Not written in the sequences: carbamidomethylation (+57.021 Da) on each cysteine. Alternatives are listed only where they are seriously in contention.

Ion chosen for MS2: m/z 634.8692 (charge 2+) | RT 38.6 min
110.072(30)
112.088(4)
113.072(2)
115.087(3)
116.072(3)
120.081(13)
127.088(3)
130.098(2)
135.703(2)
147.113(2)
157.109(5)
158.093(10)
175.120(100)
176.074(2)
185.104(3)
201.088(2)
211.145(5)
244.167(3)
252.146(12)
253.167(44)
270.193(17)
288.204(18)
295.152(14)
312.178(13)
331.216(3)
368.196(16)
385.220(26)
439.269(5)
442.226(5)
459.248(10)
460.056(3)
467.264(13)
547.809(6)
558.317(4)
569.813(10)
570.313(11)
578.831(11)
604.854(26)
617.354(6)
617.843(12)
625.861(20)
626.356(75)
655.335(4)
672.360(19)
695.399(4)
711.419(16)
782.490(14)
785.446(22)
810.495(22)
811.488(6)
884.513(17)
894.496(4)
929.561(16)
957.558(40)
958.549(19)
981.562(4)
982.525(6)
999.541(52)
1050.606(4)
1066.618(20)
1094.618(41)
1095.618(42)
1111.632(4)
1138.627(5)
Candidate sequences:
1) IRDVINVFHR (0.99)
PTMs: none
Elemental formula: C57H93N19O14
Intensity explained: 82%
Bonds covered: 8 of 9
Species: Homo sapiens
Assigned peaks:
  175.12 y1
  312.18 y2
  459.25 y3
  558.32 y4
  672.36 y5
  785.45 y6
  884.51 y7
  999.54 y8
  270.19 b2
  385.22 b3
  711.42 b6
  810.50 b7
  957.56 b8
  1094.62 b9
  547.81 b9^2+
  157.11 y1-H2O
  158.09 y1-NH3
  295.15 y2-NH3
  442.23 y3-NH3
  655.34 y5-NH3
  982.53 y8-NH3
  1138.63 y9-NH3
  569.81 y9-NH3^2+
  253.17 b2-NH3
  368.20 b3-NH3
  467.26 b4-NH3
  782.49 a7
  929.56 a8
  1066.62 a9
  625.86 parent-H2O^2+
  626.36 parent-NH3^2+
  110.07 imm H
  112.09 imm R-NH3
  120.08 imm F
  570.31 y9-NH3^2+ iso1
  1095.62 b9 iso1

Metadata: Organism: Homo sapiens. The protein sample was treated with trypsin for digestion. Fragmentation by HCD.